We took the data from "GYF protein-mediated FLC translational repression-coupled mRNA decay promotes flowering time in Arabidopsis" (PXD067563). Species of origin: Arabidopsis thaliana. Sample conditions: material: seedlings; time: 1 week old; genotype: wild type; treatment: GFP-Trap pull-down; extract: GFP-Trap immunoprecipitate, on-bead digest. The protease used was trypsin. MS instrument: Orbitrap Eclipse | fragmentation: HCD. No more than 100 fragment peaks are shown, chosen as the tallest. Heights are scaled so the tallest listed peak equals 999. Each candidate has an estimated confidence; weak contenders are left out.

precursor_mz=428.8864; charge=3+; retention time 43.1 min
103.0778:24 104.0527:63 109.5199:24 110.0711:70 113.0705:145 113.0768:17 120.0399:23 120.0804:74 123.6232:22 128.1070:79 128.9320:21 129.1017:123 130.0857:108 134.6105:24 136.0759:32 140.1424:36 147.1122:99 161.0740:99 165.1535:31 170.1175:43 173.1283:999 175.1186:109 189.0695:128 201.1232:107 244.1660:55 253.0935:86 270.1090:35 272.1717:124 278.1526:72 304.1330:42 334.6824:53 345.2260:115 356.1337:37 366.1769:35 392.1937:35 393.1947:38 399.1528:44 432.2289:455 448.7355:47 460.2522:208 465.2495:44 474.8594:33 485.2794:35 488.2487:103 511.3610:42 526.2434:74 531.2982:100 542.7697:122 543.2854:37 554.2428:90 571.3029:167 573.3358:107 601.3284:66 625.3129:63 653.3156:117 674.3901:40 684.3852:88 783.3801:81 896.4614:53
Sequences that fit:
- SIGMIDHVPGMK - secure, 99%
Theoretical neutral mass: 1283.6366 Da; Share of listed intensity explained: 54%; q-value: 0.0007; Neutral mass: 1283.637 Da; Residues whose order the peaks leave open: S1-I2, G3-M4, P9-G10
Identified fragments:
y1: 147.1122
y2: 278.1526
y4: 432.2289
y5: 531.2982
y6(2+): 334.6824
y7: 783.3801
y7(2+): 392.1937
y8: 896.4614
y8(2+): 448.7355
y10(2+): 542.7697
b2: 201.1232
y1-H2O: 129.1017
y1-NH3: 130.0857
a2: 173.1283
internal-GM-CO: 161.0740
internal-GM: 189.0695
internal-DH: 253.0935
internal-IDH: 366.1769
immonium M: 104.0527
immonium H: 110.0711
Looks chimeric with: KLLGVTTLDVAR [z=3] - y1 175.1186, y3 345.2260, y4 460.2522, b5 511.3610, y5 573.3358